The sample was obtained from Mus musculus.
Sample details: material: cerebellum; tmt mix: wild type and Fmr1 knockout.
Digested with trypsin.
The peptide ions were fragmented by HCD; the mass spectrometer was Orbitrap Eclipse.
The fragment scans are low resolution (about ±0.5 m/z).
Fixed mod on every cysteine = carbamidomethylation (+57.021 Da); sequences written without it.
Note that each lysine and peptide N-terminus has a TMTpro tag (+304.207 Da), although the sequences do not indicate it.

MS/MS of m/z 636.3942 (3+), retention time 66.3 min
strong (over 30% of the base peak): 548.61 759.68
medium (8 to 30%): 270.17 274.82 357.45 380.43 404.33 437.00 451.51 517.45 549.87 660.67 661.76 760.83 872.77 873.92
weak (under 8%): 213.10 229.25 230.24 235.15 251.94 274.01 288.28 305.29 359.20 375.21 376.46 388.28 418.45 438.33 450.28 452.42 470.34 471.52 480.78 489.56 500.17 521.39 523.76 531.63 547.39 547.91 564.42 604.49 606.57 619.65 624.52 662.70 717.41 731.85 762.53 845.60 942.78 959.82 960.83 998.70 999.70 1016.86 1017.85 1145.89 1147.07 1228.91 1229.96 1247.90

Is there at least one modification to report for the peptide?
No, none.

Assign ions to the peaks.
451.51: y1 +K
548.61: y2 +P
274.82: y2(2+)
1247.90: y9
418.45: b1 +L
660.67: b3 +LE
759.68: b4 +V
380.43: b4(2+)
872.77: b5 +L
437.00: b5(2+)
959.82: b6 +S
1016.86: b7 +G
1145.89: b8 +E
471.52: b6-18(2+)
1228.91: b9-18
452.42: y1 iso1
760.83: b4 iso1
873.92: b5 iso1
960.83: b6 iso1
1017.85: b7 iso1
1147.07: b8 iso1

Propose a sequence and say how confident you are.
- LLEVLSGETLPK, probability 99%

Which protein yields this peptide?
Spectrin beta chain (Sptbn2, Q68FG2), residues 94 to 105.